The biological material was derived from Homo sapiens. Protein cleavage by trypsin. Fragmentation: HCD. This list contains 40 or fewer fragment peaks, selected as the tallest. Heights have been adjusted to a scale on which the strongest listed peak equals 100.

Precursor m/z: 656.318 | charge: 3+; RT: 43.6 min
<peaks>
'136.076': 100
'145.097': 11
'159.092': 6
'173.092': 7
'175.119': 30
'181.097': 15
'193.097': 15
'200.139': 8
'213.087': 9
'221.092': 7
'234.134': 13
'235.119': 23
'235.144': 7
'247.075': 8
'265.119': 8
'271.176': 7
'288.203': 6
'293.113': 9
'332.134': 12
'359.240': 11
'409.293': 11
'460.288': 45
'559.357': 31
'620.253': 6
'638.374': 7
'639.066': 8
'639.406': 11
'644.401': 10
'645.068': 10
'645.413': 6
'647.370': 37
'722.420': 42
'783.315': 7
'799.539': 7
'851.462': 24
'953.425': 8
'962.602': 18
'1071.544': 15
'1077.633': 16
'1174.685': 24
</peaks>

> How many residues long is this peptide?
Peptide length = 16 residues.

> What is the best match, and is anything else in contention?
[Carbamyl]-MDAKMYLGYEYVTAIR (confidence 99%)

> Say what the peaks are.
ion	m/z
y1+	175.119
y2+	288.203
y3+	359.240
y4+	460.288
y5+	559.357
y6+	722.420
y7+	851.462
y9+	1071.544
b5+	620.253
b6+	783.315
b8+	953.425
y2-NH3+	271.176
internal-TA-CO	145.097
internal-TA	173.092
internal-GY-CO	193.097
internal-AK	200.139
internal-GY	221.092
internal-YE-CO	265.119
internal-YE	293.113
immonium Y	136.076

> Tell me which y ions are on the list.
y1, y2, y3, y4, y5, y6, y7 and y9.

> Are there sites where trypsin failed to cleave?
The chain stayed uncut after K4, which makes 1.

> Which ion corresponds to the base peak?
Ion immonium Y is the peak at m/z 136.076: the immonium ion of tyrosine.